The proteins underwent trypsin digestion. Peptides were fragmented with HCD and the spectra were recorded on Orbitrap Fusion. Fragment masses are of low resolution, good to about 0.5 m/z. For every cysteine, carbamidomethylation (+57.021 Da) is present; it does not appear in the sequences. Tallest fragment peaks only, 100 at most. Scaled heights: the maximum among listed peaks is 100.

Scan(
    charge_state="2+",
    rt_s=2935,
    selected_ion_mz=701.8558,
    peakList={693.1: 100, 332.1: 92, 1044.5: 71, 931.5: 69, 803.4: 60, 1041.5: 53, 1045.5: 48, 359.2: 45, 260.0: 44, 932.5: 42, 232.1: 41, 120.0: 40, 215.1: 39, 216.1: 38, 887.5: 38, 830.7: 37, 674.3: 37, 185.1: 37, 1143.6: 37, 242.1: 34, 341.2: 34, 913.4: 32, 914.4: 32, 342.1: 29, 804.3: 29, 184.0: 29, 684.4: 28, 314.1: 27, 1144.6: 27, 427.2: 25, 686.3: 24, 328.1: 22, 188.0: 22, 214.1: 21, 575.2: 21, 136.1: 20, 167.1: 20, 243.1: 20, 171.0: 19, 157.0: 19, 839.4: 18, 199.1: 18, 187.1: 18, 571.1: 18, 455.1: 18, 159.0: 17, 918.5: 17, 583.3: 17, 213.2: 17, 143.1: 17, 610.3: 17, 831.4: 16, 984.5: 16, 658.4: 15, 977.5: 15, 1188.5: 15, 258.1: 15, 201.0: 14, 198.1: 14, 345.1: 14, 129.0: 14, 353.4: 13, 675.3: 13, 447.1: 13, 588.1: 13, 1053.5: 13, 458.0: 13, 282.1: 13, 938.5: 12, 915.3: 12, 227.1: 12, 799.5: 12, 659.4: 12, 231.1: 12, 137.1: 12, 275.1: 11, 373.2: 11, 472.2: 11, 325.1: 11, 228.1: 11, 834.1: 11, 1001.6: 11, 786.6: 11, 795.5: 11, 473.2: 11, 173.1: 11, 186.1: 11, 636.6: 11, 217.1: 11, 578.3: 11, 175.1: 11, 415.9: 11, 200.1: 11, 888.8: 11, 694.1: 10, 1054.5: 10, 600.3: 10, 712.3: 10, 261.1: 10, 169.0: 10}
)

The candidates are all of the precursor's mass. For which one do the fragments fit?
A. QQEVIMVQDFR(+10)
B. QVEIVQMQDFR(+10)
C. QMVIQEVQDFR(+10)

C fits best. The matched b and y ions number 6 for A, 8 for B and 13 for C.

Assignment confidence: secure
Peak annotations:
- y_1, 185.1
- y_2, 332.1
- y_3, 447.1
- y_4, 575.2
- y_5, 674.3
- y_6, 803.4
- y_7, 931.5
- y_8, 1044.5
- y_9, 1143.6
- b_2, 260.0
- b_3, 359.2
- b_4, 472.2
- b_5, 600.3
- y_1-H2O, 167.1
- y_2-H2O, 314.1
- b_2-H2O, 242.1
- b_3-H2O, 341.2
- b_5-NH3, 583.3
- b_6-NH3, 712.3
- b_8-H2O, 938.5
- b_9-H2O, 1053.5
- a_2, 232.1
- prec-H2O^2+, 693.1
- imm F, 120.0
- y_5 13C, 675.3
- y_6 13C, 804.3
- y_7 13C, 932.5
- y_8 13C, 1045.5
- y_9 13C, 1144.6